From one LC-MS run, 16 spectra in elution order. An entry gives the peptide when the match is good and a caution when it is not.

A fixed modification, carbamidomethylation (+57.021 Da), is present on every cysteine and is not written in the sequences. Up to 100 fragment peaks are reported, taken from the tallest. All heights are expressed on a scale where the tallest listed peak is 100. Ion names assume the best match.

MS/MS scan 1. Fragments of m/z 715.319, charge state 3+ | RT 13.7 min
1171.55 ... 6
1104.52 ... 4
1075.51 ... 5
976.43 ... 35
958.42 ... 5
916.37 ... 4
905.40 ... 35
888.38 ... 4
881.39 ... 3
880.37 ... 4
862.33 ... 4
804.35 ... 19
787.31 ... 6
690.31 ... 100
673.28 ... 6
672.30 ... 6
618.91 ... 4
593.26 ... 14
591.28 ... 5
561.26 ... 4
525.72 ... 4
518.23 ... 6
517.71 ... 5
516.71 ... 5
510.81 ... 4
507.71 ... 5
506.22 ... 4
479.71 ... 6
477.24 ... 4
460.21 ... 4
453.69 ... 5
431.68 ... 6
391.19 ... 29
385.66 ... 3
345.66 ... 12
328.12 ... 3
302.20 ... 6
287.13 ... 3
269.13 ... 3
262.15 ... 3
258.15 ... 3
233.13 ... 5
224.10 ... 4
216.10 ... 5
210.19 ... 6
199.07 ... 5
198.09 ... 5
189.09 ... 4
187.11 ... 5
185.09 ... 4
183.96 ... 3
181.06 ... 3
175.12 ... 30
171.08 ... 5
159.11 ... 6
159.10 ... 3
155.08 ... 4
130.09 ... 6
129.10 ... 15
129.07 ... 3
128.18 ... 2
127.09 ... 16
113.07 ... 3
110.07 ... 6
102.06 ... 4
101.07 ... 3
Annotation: y6 = 690.31 | y8 = 905.40 | y9 = 976.43 | y1 = 175.12 | y3 = 391.19 | y7 = 804.35 | a2 = 127.09 | y5 = 593.26 | y6 2+ = 345.66 | int SV-CO = 159.11 | y6-H2O = 672.30 | y7-NH3 = 787.31 | y6-NH3 = 673.28 | b5 = 518.23 | b9-H2O 2+ = 431.68 | Imm-H = 110.07 | y9-H2O 2+ = 479.71 | int TN = 216.10 | int TS-H2O = 171.08 | y10 = 1075.51 | y9-H2O = 958.42 | int SV = 187.11 | int TN-H2O = 198.09 | b9 = 880.37 | b11-H2O 2+ = 525.72 | y8-NH3 = 888.38 | int PS = 185.09 | Imm-E = 102.06 | b2 = 155.08 | y4 = 506.22 | int TS = 189.09 | int SVA = 258.15 | y2-NH3 = 287.13
Leading candidate: GPPHEGM(ox)GTTSVATNPSDSER isolated at M+1
Certainty: 0.99
Mods: oxidation on M7 | Share of listed intensity explained: 74% | Bond coverage: 12 of 20 | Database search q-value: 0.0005

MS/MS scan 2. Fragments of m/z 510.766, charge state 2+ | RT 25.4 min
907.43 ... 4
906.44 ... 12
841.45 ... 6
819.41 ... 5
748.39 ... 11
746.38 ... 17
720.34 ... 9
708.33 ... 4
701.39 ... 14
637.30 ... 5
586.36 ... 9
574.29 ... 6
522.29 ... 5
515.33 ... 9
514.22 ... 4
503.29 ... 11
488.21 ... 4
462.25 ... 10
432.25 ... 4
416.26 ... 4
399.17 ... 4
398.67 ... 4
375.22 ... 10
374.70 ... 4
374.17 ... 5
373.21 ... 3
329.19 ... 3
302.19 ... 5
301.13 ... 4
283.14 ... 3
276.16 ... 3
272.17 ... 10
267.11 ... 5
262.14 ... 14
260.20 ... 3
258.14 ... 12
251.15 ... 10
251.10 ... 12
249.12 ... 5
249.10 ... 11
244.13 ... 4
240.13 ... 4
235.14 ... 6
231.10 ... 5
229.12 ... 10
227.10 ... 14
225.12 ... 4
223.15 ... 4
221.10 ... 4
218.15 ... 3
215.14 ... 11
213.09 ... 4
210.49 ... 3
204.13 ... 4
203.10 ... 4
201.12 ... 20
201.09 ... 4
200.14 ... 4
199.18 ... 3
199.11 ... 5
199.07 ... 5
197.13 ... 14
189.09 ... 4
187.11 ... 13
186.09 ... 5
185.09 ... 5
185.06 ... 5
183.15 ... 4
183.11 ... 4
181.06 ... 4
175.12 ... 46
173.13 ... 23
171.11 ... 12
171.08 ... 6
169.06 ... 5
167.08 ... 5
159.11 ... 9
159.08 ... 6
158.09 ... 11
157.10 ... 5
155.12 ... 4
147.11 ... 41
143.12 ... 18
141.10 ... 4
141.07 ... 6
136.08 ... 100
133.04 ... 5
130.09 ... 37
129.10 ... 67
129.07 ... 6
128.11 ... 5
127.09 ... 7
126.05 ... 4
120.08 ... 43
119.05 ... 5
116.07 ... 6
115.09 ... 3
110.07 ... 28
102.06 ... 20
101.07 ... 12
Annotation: y1-H2O = 129.10 | y1 = 147.11 | y1-NH3 = 130.09 | a2 = 173.13 | b2 = 201.12 | Imm-E = 102.06 | y2 = 262.14 | y8 = 906.44 | y3 = 375.22 | y4 = 462.25 | y6 = 720.34 | y7 = 819.41 | y2-H2O = 244.13 | b2-H2O = 183.11
Leading candidate: ISVEESIDK isolated at M+1
Certainty: 0.99
Mods: none | Share of listed intensity explained: 27% | Bond coverage: 7 of 8 | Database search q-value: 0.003

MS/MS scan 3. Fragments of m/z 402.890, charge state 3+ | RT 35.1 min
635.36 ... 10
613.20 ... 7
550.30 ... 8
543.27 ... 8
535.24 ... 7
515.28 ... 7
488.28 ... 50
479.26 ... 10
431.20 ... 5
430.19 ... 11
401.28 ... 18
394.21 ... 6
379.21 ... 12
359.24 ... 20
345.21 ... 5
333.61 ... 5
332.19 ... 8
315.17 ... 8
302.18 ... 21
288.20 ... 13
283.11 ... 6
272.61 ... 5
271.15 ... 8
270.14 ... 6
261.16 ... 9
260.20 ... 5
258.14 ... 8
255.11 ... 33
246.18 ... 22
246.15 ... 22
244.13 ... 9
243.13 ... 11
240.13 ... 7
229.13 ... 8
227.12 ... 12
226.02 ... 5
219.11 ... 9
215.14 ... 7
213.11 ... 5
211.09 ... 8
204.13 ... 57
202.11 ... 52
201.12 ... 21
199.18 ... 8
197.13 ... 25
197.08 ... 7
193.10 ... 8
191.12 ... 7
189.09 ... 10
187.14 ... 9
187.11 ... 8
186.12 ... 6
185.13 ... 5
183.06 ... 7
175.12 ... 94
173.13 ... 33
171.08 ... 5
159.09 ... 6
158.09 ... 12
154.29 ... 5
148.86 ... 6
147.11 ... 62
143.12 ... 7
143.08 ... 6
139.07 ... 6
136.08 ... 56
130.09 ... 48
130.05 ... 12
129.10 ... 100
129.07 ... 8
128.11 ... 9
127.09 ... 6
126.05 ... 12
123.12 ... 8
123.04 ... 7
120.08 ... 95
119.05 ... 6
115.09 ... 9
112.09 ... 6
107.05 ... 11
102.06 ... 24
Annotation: y1-H2O = 129.10 | Imm-F = 120.08 | y1 = 147.11 | y1-NH3 = 130.09 | Imm-E = 102.06 | b4 = 430.19 | y4 = 479.26 | y2 = 261.16 | y2-NH3 = 244.13 | y5 = 550.30 | b2 = 258.14 | y3 = 332.19 | b3 = 315.17 | b5 = 543.27 | y4 2+ = 240.13 | a5 = 515.28
Leading candidate: KEGDIIAFANK isolated at M+1
Certainty: 0.99
Mods: none | Share of listed intensity explained: 32% | Bond coverage: 9 of 10 | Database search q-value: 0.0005

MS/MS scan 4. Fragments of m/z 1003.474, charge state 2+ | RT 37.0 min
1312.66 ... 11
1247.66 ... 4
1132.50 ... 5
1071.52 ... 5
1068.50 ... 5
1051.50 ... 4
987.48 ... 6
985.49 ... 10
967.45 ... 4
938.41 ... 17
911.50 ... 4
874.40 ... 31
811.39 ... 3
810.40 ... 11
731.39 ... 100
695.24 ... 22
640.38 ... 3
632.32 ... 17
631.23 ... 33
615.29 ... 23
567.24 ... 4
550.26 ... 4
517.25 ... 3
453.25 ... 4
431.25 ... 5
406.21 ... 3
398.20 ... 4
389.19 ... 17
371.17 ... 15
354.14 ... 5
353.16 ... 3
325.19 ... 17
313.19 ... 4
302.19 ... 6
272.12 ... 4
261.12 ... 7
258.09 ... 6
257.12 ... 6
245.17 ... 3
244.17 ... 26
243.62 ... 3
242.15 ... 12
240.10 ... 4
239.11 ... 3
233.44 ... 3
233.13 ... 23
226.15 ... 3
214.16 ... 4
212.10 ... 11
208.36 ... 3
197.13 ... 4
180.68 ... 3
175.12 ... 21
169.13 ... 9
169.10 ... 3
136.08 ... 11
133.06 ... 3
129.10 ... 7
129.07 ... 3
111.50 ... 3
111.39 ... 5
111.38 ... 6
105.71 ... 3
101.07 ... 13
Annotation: y1 = 175.12 | b3 = 313.19 | b2 = 226.15 | b6 = 640.38
Leading candidate: KPSVDIDDCTFHRCVR isolated at M+1
Certainty: 0.45

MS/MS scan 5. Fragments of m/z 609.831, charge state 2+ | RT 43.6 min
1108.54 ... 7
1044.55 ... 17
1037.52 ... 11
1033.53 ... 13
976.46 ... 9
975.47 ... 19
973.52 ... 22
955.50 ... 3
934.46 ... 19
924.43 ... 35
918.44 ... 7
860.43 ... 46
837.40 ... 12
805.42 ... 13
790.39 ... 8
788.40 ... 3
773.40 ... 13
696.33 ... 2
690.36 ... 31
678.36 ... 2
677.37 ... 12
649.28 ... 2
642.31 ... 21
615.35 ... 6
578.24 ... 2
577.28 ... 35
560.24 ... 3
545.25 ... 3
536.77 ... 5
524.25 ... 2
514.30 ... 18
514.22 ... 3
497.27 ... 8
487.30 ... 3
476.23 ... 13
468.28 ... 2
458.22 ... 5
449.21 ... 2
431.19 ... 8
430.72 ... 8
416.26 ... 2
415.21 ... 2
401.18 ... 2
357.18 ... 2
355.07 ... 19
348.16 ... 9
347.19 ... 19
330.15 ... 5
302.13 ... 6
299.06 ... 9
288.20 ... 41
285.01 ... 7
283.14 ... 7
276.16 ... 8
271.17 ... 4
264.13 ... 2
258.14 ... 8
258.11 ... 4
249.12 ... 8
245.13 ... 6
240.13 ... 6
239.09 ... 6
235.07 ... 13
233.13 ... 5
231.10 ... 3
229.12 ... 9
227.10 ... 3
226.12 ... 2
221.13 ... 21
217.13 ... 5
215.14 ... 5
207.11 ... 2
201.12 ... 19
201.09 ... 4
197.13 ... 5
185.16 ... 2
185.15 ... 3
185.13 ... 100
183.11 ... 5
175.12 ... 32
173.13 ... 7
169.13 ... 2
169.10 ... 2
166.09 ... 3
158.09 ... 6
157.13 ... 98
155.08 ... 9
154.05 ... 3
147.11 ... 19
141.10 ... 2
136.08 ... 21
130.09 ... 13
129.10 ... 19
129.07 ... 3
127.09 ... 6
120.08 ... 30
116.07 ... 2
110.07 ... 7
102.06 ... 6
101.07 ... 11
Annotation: b2 = 185.13 | a2 = 157.13 | y2 = 288.20 | y1 = 175.12 | Imm-Y = 136.08 | y7 = 934.46 | y4 = 514.30 | y8 = 1033.53 | y6 = 805.42 | Imm-Q = 101.07 | y4-NH3 = 497.27 | Imm-E = 102.06 | y1-NH3 = 158.09 | y2-NH3 = 271.17 | y6-NH3 = 788.40 | int VEQ = 357.18
Leading candidate: AIVEQYPELR isolated at M+1
Certainty: 0.99
Mods: none | Share of listed intensity explained: 35% | Bond coverage: 6 of 9 | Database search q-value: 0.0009

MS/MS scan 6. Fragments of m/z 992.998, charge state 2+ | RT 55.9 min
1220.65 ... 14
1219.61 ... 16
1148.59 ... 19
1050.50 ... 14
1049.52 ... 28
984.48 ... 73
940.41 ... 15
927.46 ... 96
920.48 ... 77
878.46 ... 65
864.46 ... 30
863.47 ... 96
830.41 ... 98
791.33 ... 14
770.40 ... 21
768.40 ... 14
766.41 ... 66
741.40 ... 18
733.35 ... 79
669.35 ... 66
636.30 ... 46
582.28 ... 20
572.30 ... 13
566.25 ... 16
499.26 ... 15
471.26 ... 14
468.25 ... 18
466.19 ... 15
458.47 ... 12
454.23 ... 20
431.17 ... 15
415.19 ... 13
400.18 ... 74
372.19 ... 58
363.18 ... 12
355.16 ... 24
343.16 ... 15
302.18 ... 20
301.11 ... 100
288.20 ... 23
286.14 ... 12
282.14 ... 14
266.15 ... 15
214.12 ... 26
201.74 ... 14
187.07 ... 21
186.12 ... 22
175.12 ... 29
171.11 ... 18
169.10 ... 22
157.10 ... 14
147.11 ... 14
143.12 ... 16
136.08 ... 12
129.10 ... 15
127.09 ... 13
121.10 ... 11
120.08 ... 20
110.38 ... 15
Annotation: b3 = 301.11 | y8 = 830.41 | y9-CH4SO = 863.47 | y9 = 927.46 | y7 = 733.35 | y10-CH4SO = 920.48 | b4 = 400.18 | y10 = 984.48 | y8-CH4SO = 766.41 | a4 = 372.19 | y6 = 636.30 | y11-CH4SO = 1049.52 | y2-H2O = 186.12 | b8 = 770.40 | b2 = 187.07 | y12-CH4SO = 1148.59 | b5 = 499.26 | y1-H2O = 129.10 | int PPS = 282.14 | a5 = 471.26 | y1 = 147.11 | y6-CH4SO = 572.30 | int VEG = 286.14
Leading candidate: GENVVSLAVEGPPPPSTM(ox)GK isolated at M+3
Certainty: 0.99
Mods: oxidation on M18 | Share of listed intensity explained: 60% | Bond coverage: 11 of 19 | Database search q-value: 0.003

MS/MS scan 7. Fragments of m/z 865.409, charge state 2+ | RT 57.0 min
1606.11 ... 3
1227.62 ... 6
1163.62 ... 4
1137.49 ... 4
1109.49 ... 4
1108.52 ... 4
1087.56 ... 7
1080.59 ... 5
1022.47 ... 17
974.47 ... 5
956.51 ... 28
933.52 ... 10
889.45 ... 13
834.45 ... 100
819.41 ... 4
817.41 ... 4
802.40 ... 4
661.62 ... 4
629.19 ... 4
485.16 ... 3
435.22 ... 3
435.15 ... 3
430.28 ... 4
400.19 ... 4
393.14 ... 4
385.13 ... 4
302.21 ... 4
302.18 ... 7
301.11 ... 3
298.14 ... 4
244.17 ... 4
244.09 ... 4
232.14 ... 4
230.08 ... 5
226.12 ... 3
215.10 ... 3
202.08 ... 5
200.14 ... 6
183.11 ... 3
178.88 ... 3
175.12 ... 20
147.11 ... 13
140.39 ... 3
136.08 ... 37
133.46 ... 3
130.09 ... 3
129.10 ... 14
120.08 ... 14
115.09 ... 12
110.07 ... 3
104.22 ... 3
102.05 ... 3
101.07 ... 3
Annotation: y8 = 834.45 | Imm-Y = 136.08 | y1 = 175.12 | Imm-F = 120.08 | a2 = 115.09 | y9 = 933.52 | y11 = 1227.62 | int DN-CO = 202.08 | y10 = 1080.59 | int DN = 230.08 | y8-NH3 = 817.41 | y11-CH4SO = 1163.62 | int NE = 244.09 | y2 = 232.14 | int ADN = 301.11 | Imm-E = 102.05
Leading candidate: AADNEM(ox)FVPGYATIGR isolated at M+2
Certainty: 0.90
Mods: oxidation on M6 | Share of listed intensity explained: 53% | Bond coverage: 6 of 15 | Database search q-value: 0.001

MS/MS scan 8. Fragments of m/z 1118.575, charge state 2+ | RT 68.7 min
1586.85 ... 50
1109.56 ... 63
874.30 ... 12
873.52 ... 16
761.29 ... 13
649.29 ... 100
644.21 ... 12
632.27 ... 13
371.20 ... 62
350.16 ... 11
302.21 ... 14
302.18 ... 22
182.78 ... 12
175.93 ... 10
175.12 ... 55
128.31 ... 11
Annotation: b5 = 649.29 | parent-NH3 2+ = 1109.56 | b3 = 371.20 | y1 = 175.12 | y16 = 1586.85 | y9 = 873.52 | b5-NH3 = 632.27
Leading candidate: RVDYDGNSNVIESAGILGVTR isolated at M+1
Certainty: 0.60

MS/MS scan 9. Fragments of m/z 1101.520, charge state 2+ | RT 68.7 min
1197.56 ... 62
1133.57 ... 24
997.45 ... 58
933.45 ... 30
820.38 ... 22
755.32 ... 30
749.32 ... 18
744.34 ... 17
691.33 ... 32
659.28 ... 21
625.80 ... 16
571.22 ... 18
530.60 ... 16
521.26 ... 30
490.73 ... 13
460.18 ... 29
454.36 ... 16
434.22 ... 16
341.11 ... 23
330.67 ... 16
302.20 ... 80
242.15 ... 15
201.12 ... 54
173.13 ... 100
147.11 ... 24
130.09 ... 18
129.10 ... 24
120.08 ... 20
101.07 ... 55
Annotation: a2 = 173.13 | y11 = 1197.56 | y9 = 997.45 | Imm-Q = 101.07 | b2 = 201.12 | y7-CH4SO = 691.33 | y9-CH4SO = 933.45 | y7 = 755.32 | y5 = 521.26 | y1-H2O = 129.10 | y11-CH4SO = 1133.57 | y1 = 147.11 | Imm-F = 120.08 | y1-NH3 = 130.09 | y4 = 434.22 | int LQ = 242.15
Leading candidate: SLQN(deam)GGFTAQSILESM(ox)SSAEK
Certainty: 0.60
Alternative assignments: SLQNGGFTAQSILESM(ox)SSAEK isolated at M+1 [0.25]
The 1 Da shift has two readings: isotope or deamidation.

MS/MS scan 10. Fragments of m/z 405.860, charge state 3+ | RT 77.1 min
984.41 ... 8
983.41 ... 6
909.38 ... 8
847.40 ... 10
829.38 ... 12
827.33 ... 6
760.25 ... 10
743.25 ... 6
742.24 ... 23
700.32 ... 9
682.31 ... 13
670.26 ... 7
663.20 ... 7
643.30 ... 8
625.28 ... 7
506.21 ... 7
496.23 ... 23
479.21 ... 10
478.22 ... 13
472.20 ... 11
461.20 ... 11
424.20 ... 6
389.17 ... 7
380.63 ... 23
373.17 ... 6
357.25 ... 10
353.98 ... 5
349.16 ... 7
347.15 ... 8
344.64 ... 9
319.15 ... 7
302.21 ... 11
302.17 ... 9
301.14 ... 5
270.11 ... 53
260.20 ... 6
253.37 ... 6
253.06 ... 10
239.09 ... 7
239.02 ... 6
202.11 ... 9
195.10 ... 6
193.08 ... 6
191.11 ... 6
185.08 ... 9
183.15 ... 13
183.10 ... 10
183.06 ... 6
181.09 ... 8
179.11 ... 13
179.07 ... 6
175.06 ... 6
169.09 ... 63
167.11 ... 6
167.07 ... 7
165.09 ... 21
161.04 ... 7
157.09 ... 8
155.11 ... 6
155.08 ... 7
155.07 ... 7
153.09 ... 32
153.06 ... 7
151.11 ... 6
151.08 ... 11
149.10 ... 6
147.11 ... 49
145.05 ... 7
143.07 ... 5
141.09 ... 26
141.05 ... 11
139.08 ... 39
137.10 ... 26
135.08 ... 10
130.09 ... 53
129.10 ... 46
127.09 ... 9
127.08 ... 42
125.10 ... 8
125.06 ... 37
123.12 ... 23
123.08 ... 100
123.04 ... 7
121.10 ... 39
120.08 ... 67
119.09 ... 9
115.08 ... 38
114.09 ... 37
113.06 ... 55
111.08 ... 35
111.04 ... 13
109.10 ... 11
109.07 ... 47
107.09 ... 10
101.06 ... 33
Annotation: Imm-F = 120.08 | y1-NH3 = 130.09 | y1 = 147.11 | y1-H2O = 129.10 | y4 = 496.23 | y6-H2O = 682.31 | y4-H2O = 478.22 | y7-H2O = 829.38 | y4-NH3 = 479.21 | y3 = 357.25 | y7 = 847.40 | y6 = 700.32 | y5 = 643.30 | y5-H2O = 625.28 | y7 2+ = 424.20 | y2 = 260.20
Leading candidate: VPGDFGFDPLK plus an aluminium ion in place of three protons (+23.958 Da), site not determined
Certainty: 0.90

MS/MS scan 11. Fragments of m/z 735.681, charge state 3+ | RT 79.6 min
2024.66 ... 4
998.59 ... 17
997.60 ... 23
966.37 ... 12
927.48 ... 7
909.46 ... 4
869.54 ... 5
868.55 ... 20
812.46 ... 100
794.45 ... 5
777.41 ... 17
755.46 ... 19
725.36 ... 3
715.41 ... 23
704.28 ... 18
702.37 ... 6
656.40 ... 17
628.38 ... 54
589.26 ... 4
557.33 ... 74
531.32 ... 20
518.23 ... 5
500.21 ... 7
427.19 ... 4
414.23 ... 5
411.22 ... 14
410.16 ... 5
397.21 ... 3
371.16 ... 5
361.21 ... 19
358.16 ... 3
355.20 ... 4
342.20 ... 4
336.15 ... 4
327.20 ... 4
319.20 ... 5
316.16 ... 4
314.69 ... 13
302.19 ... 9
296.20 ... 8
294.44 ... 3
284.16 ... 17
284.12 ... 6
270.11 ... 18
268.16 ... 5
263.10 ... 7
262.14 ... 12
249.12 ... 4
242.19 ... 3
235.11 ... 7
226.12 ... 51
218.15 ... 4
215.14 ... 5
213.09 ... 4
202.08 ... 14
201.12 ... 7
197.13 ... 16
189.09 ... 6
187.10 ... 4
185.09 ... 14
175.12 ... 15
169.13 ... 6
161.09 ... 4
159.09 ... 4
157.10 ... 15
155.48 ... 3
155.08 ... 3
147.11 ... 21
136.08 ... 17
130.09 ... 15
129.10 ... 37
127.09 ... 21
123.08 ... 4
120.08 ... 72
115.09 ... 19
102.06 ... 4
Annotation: y8 = 812.46 | Imm-F = 120.08 | y6 = 628.38 | y7 = 715.41 | y5 = 531.32 | int PGD = 270.11 | y1 = 175.12 | b2 = 202.08 | y6 2+ = 314.69 | y9 = 927.48 | int PGDT = 371.16 | b4-NH3 = 410.16 | y8-H2O = 794.45 | int PSGL = 355.20 | int PGDTFA = 589.26 | b4 = 427.19
Leading candidate: SNPQPGDTFADFDPSPSGLVR isolated at M+1
Certainty: 0.90
Mods: none | Share of listed intensity explained: 35% | Bond coverage: 8 of 20 | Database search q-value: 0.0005

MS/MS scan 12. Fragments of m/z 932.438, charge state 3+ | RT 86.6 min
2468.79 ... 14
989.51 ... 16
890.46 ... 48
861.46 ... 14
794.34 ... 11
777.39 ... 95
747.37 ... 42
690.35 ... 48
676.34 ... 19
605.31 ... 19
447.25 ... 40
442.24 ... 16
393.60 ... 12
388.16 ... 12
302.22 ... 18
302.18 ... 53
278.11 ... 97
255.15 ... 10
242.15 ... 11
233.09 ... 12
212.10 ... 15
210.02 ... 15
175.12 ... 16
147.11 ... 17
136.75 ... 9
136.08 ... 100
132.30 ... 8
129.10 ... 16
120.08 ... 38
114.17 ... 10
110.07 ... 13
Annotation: Imm-Y = 136.08 | b2 = 278.11 | y7 = 747.37 | y5 = 605.31 | y6 = 676.34 | y1 = 147.11 | y1-H2O = 129.10 | y9 = 989.51 | y4 = 442.24 | Imm-H = 110.07
Leading candidate: YNIGPNEESVVSVCEQEIAAYTGHK isolated at M+1
Certainty: 0.85
Mods: only the fixed ones | Share of listed intensity explained: 41% | Bond coverage: 7 of 24 | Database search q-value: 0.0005

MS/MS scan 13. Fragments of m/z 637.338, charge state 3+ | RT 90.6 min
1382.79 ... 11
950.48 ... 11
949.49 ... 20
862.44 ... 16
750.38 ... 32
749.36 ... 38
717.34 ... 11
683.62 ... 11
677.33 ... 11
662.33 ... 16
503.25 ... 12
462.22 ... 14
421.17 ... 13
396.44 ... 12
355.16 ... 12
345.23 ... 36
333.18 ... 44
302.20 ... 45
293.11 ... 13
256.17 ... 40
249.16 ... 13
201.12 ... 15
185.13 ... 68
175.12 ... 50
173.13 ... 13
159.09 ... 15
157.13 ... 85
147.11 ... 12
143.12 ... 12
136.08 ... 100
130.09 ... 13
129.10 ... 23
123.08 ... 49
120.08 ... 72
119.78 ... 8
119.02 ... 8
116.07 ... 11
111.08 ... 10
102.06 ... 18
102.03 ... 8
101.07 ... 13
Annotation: Imm-Y = 136.08 | a2 = 157.13 | b2 = 185.13 | y3 = 333.18 | b3 = 256.17 | y7 = 749.36 | y1-H2O = 129.10 | y9 = 949.49 | Imm-E = 102.06 | y8 = 862.44 | y6 = 662.33 | int SL = 201.12 | y4 = 462.22 | int YE = 293.11 | y1-NH3 = 130.09 | Imm-Q = 101.07 | int SL-CO = 173.13 | y1 = 147.11
Leading candidate: AIALYEQAVSLSSLEGEK isolated at M+2
Certainty: 0.98
Mods: none | Share of listed intensity explained: 54% | Bond coverage: 9 of 17 | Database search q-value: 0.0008

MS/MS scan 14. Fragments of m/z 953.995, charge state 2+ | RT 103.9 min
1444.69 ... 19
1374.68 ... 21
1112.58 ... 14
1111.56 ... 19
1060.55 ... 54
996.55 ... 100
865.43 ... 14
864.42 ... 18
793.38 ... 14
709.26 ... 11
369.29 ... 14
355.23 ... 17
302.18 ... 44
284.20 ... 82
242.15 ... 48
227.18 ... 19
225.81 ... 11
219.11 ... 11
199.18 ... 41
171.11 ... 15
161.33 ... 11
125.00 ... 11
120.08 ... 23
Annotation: y9-CH4SO = 996.55 | b3 = 284.20 | y9 = 1060.55 | int GLA = 242.15 | a2 = 199.18 | Imm-F = 120.08 | b2 = 227.18 | y7 = 864.42 | int IGLA = 355.23 | int IG = 171.11 | b11 = 1112.58 | y6 = 793.38 | int AF = 219.11
Leading candidate: LIGLAFDDPVATLEM(ox)QR isolated at M+2
Certainty: 0.90
Mods: oxidation on M15 | Share of listed intensity explained: 72% | Bond coverage: 5 of 16 | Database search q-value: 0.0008

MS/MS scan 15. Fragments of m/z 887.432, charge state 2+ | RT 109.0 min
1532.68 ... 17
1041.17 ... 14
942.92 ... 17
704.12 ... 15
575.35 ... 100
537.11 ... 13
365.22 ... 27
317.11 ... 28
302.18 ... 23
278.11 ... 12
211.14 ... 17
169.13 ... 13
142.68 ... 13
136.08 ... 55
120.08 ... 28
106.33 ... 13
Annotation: y5 = 575.35 | Imm-Y = 136.08 | Imm-F = 120.08 | b3 = 317.11 | y3 = 365.22 | int NY = 278.11
Leading candidate: DSNYDIDVFQPLFAK isolated at M+2
Certainty: 0.60

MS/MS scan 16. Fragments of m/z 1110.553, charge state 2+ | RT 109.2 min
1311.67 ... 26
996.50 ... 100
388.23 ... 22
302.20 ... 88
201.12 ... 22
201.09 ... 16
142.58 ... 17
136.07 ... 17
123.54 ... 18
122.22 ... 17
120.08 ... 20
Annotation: y9 = 996.50 | y12 = 1311.67 | y3 = 388.23 | int SL = 201.12 | Imm-F = 120.08 | b2 = 201.09
Leading candidate: EAVFFNSLSDLPPLADDNVR isolated at M+1
Certainty: 0.60

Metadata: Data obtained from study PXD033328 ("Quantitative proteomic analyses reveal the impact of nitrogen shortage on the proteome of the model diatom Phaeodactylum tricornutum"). Species of origin: Phaeodactylum tricornutum. Recorded for this sample: strain: Pt1 CCMP2561; material: cells; time: 7 days. Proteolysis was carried out with trypsin. Recorded with HCD fragmentation (instrument: Q Exactive HF).